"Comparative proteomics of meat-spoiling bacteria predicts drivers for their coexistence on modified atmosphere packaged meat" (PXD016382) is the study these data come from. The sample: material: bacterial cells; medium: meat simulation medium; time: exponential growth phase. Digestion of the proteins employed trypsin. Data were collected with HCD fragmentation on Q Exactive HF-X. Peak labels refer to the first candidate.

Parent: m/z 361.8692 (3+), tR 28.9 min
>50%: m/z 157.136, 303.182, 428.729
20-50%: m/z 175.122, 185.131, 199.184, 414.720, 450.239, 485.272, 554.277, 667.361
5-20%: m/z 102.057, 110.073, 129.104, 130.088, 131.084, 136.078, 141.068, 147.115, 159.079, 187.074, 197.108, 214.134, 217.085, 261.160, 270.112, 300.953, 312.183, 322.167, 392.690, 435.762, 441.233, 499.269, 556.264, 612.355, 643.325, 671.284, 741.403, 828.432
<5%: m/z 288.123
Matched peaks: imm(E) 102.057 | imm(H) 110.073 | y1-18 129.104 | y1-17 130.088 | y2^2+ 131.084 | y1 147.115 | a2 157.136 | b2 185.131 | y2 261.160 | int ASE-18 270.112 | int ASE 288.123 | y7^2+ 414.720 | y8-18^2+ 441.233 | y8^2+ 450.239 | y4 499.269 | y5 612.355 | y6 741.403 | y7 828.432
Match: ALASELHTNK
Confidence: confident
Lower-ranked matches: none
PTMs: none
Molecular formula: C46H78N14O16
Theoretical neutral mass: 1082.5720 Da
Intensity explained: 40%
Bond coverage: 7 of 9
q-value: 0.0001
Observed mass: 1082.586 Da